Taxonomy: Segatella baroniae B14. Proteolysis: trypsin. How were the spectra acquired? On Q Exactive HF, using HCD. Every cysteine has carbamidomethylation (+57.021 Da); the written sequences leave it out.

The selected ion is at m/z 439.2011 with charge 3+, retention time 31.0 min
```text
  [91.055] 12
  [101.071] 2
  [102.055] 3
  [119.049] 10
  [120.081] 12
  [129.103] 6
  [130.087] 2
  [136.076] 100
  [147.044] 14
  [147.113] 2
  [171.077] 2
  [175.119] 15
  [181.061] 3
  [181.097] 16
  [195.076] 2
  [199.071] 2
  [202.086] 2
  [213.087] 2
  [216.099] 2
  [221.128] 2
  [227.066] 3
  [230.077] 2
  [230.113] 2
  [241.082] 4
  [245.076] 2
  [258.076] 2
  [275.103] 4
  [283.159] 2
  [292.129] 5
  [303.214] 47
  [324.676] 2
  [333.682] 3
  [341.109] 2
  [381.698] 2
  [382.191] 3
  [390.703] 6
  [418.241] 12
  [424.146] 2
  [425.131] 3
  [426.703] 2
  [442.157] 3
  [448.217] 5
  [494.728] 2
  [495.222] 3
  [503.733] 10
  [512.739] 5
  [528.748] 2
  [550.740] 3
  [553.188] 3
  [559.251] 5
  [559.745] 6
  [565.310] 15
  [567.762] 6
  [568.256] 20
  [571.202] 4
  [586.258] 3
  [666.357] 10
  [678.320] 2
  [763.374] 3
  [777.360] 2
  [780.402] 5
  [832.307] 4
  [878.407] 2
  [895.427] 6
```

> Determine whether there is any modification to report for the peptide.
The answer is no.

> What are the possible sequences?
YQEDNTFDKR, very strong, 99%

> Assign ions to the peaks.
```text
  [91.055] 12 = unassigned
  [101.071] 2 = imm(Q)
  [102.055] 3 = imm(E)
  [119.049] 10 = unassigned
  [120.081] 12 = imm(F)
  [129.103] 6 = unassigned
  [130.087] 2 = unassigned
  [136.076] 100 = imm(Y)
  [147.044] 14 = unassigned
  [147.113] 2 = unassigned
  [171.077] 2 = unassigned
  [175.119] 15 = y1
  [181.061] 3 = unassigned
  [181.097] 16 = unassigned
  [195.076] 2 = unassigned
  [199.071] 2 = unassigned
  [202.086] 2 = unassigned
  [213.087] 2 = unassigned
  [216.099] 2 = internal NT
  [221.128] 2 = unassigned
  [227.066] 3 = internal ED-H2O
  [230.077] 2 = internal DN
  [230.113] 2 = unassigned
  [241.082] 4 = unassigned
  [245.076] 2 = internal ED
  [258.076] 2 = unassigned
  [275.103] 4 = b2-NH3
  [283.159] 2 = y4(2+)
  [292.129] 5 = b2
  [303.214] 47 = y2
  [324.676] 2 = y5-H2O(2+)
  [333.682] 3 = y5(2+)
  [341.109] 2 = unassigned
  [381.698] 2 = y6-H2O(2+)
  [382.191] 3 = y6-NH3(2+)
  [390.703] 6 = y6(2+)
  [418.241] 12 = y3
  [424.146] 2 = unassigned
  [425.131] 3 = unassigned
  [426.703] 2 = unassigned
  [442.157] 3 = unassigned
  [448.217] 5 = y7(2+)
  [494.728] 2 = unassigned
  [495.222] 3 = unassigned
  [503.733] 10 = y8-H2O(2+)
  [512.739] 5 = y8(2+)
  [528.748] 2 = unassigned
  [550.740] 3 = unassigned
  [553.188] 3 = unassigned
  [559.251] 5 = unassigned
  [559.745] 6 = unassigned
  [565.310] 15 = y4
  [567.762] 6 = y9-H2O(2+)
  [568.256] 20 = y9-NH3(2+)
  [571.202] 4 = unassigned
  [586.258] 3 = unassigned
  [666.357] 10 = y5
  [678.320] 2 = unassigned
  [763.374] 3 = y6-NH3
  [777.360] 2 = unassigned
  [780.402] 5 = y6
  [832.307] 4 = unassigned
  [878.407] 2 = y7-NH3
  [895.427] 6 = y7
```

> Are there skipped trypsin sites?
1 left uncut: after K9.

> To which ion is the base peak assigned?
The ion observed at m/z 136.076 is imm(Y). It represents the immonium ion of tyrosine.

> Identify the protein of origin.
Phosphomannomutase (pgm, D8DT87), residues 153 to 162.

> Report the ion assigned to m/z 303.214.
At m/z 303.214 the ion is y2, which denotes the last 2 residues (KR), charge 1+.